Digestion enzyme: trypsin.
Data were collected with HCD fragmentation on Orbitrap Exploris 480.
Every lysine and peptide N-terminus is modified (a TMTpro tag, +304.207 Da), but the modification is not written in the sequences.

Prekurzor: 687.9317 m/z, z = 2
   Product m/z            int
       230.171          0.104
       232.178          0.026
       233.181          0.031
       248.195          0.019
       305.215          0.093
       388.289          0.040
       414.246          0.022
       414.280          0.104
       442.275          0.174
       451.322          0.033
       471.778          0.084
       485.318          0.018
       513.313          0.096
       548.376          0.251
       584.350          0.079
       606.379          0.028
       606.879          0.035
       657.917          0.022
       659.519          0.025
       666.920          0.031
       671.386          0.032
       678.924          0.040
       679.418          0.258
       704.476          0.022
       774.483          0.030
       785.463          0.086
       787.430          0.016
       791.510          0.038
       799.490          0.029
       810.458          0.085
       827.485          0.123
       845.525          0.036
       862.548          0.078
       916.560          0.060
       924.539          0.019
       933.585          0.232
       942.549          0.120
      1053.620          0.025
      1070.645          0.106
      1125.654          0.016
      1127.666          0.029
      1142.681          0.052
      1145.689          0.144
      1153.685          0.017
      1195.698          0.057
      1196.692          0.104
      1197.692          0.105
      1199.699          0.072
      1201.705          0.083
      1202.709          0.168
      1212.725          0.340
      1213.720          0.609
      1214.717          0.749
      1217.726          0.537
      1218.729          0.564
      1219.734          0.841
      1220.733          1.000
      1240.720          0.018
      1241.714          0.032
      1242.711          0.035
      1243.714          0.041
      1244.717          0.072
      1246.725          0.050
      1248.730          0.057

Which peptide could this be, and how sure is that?
HAASRPK
Assignment confidence: very strong

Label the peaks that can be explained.
305.215 [whole tag], 414.246 [b5 2+], 414.280 [a1], 442.275 [b1], 451.322 [y1], 485.318 [a2], 513.313 [b2], 548.376 [y2], 584.350 [b3], 671.386 [b4], 678.924 [parent-H2O 2+], 679.418 [parent-NH3 2+], 704.476 [y3], 774.483 [y4-NH3], 791.510 [y4], 799.490 [a5], 810.458 [b5-NH3], 827.485 [b5], 845.525 [y5-NH3], 862.548 [y5], 916.560 [y6-NH3], 924.539 [b6], 933.585 [y6]

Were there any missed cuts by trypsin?
The peptide contains none.

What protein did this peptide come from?
Synaptosomal-associated protein 47 (Snap47, Q8R570), residues 322 to 328.

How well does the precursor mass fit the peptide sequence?
The calculated m/z is 687.9267, so the error is +7.3 ppm.

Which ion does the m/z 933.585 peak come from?
Ion y6 is the peak at m/z 933.585: the last 6 residues (AASRPK), charge 1+.